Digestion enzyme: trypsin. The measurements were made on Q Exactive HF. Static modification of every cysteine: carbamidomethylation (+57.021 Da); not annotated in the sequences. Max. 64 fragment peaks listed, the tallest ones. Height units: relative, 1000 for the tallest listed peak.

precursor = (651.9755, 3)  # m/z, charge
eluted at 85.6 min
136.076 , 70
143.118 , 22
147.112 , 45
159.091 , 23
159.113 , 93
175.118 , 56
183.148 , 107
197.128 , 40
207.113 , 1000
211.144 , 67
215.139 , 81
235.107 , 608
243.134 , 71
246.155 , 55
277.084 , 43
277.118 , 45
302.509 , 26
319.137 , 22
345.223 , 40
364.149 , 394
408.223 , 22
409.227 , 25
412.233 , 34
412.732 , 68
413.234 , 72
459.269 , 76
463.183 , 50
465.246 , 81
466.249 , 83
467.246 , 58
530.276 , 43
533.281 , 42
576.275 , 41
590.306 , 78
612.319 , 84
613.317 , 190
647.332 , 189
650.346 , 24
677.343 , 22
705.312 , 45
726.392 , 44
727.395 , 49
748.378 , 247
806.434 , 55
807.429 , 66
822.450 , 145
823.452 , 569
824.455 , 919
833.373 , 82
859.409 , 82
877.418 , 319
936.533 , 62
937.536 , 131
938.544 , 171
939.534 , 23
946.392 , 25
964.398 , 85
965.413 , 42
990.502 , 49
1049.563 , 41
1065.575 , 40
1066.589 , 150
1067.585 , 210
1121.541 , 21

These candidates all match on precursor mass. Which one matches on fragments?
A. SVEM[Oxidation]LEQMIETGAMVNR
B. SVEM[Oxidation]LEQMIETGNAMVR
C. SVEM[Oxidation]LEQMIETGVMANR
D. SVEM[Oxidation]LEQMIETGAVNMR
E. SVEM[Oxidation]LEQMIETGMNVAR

E, SVEM[Oxidation]LEQMIETGMNVAR. Series b and y, matched ions: 12 for A, 12 for B, 12 for C, 12 for D and 15 for E.

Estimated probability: 99%
Ions assigned: 877.418 = y8 | 748.378 = y7 | 647.332 = y6 | 159.113 = a2 | 964.398 = b8 | 833.373 = b7 | 859.409 = y8-18 | 590.306 = y5 | 459.269 = y4 | 175.118 = y1 | 246.155 = y2 | 463.183 = b4 | 990.502 = y9 | 705.312 = b6 | 576.275 = b5 | 345.223 = y3 | 946.392 = b8-18 | 1121.541 = y10